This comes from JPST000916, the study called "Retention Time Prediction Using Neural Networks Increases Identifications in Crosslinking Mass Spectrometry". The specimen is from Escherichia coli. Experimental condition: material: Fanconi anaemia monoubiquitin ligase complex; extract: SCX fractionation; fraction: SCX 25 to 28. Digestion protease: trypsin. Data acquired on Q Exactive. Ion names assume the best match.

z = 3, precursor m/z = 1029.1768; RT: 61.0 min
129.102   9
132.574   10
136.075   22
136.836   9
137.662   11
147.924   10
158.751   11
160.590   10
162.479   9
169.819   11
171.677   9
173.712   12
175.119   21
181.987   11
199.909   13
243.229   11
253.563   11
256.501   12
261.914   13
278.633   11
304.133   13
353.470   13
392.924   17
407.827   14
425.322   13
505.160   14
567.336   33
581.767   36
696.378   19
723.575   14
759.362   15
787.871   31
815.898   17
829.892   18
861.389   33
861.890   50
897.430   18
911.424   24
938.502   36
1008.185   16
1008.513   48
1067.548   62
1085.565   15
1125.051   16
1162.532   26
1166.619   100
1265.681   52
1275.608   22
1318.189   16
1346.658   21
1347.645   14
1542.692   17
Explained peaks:
175.119 y1
567.336 y5
696.378 y6
938.502 y8
1067.548 y9
1166.619 y10
1265.681 y11
1085.565 y21^2+
1318.189 y25^2+
1162.532 b10
581.767 b10^2+
1275.608 b11
1346.658 b12
759.362 b15^2+
787.871 b16^2+
861.389 b17^2+
304.133 int GM[Oxidation]V
136.075 Y immonium
861.890 b17^2+ 13C
Suggested sequence: TYDAHRDGFVIAGGGGM[Oxidation]VVVEELEHALAR
Est. probability: 0.99
Formula: C134H209N39O43S | Precursor mass error: -0.0 ppm | Matched intensity: 57% | Protein: 3-oxoacyl-[acyl-carrier-protein] synthase 1 (fabB, P0A953) | Protein positions: 221-249 | Species: Escherichia coli | Stretches of unproven order: T1-A4, H5-G8, F9-V10, E22-L23, H25-A28